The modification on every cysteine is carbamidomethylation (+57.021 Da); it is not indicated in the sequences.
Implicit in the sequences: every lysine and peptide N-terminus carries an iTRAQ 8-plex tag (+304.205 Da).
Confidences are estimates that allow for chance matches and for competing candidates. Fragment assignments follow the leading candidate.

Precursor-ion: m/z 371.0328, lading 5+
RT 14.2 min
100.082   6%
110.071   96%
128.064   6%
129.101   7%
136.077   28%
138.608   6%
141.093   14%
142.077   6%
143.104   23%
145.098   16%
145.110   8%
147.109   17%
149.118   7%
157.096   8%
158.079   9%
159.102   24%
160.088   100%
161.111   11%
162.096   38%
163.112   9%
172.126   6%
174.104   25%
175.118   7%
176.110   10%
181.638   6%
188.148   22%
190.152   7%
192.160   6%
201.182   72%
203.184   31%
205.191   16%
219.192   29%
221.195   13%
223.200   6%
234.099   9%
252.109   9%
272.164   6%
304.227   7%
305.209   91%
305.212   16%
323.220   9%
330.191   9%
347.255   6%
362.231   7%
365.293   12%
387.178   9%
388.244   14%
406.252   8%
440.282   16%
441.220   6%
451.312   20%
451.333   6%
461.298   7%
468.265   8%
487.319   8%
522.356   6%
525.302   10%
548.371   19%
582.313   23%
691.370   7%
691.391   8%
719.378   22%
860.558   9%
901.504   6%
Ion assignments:
451.312,y1 +K
548.371,y2 +P
305.212,whole tag
Candidate: LAGVINFQRPK
Est. probability: 0.60
Other contenders: something unlisted 0.40
Measured neutral mass: 1850.128 Da

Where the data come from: Sample species: Mus musculus. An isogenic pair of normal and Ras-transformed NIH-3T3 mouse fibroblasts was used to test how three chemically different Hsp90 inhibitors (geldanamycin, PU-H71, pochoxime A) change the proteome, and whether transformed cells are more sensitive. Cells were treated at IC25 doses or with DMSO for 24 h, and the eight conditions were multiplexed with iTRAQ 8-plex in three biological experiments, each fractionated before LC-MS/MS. Recorded for this sample: material: cultured fibroblast cells; time: 24 h treatment; medium: DMEM with 10% fetal bovine serum; mixed in run: normal NIH-3T3 and Ras-transformed NIH-3T3 cells treated with vehicle (DMSO), geldanamycin, PU-H71 or pochoxime A. The protease here was trypsin. The measurements were made on TripleTOF 5600.